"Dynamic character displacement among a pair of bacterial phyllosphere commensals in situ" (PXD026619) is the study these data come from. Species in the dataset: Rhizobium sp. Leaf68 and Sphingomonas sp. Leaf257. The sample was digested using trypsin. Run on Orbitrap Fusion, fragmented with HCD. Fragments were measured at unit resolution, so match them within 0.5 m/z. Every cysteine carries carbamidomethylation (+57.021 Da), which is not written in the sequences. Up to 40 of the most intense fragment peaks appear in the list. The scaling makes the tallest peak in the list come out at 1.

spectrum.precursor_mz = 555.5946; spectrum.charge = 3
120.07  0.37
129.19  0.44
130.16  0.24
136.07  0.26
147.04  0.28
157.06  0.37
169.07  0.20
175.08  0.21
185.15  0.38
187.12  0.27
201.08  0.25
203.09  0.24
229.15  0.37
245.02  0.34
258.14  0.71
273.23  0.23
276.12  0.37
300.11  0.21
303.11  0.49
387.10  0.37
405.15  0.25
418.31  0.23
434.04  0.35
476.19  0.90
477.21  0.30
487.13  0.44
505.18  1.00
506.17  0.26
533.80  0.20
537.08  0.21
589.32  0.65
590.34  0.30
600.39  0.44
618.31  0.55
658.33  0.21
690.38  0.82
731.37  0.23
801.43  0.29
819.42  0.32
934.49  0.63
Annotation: 147.04 (y1 +K), 276.12 (y2 +E), 405.15 (y3 +E), 476.19 (y4 +A), 589.32 (y5 +L), 690.38 (y6 +T), 819.42 (y7 +E), 934.49 (y8 +D), 203.09 (b2 +SD), 434.04 (b4 +CA), 505.18 (b5 +A), 618.31 (b6 +I), 731.37 (b7 +L), 129.19 (y1-H2O), 801.43 (y7-H2O), 487.13 (b5-H2O), 175.08 (a2), 477.21 (y4 iso1), 506.17 (b5 iso1), 590.34 (y5 iso1)
Ranked matches:
#1 SDCAAILDETLAEEK (99%)
Monoisotopic mass: 1663.7611 Da; Error: +0.5 ppm; Matched intensity: 58%; Bond coverage: 12 of 14